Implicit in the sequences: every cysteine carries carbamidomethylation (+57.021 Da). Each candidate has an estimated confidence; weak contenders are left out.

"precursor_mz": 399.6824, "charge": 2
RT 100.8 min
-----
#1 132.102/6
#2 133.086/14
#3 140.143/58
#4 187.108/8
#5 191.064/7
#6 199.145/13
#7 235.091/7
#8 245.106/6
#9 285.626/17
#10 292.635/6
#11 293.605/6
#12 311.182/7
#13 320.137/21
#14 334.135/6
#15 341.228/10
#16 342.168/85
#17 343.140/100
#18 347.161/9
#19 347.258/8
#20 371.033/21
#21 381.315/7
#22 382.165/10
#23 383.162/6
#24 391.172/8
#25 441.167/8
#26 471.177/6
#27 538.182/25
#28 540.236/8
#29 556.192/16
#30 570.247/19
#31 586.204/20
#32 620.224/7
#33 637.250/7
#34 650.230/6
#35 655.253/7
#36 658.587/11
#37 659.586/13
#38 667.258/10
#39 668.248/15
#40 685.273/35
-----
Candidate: DVLDSVL with a calcium ion in place of two protons (+37.947 Da) (unlocalised)
Probability: 25%
Alternative assignments: something else (75%)
Measured neutral mass: 797.350 Da
Ions assigned:
132.102 → y1
187.108 → a2
391.172 → parent-NH3(2+)
471.177 → y4
667.258 → b6

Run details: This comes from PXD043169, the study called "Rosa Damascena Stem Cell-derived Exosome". The sample was obtained from Rosa x damascena. Sample conditions: material: stem cell-derived exosome; extract: SDS-PAGE in-gel tryptic digest. Proteolysis was carried out with trypsin. Acquisition was done on Q Exactive.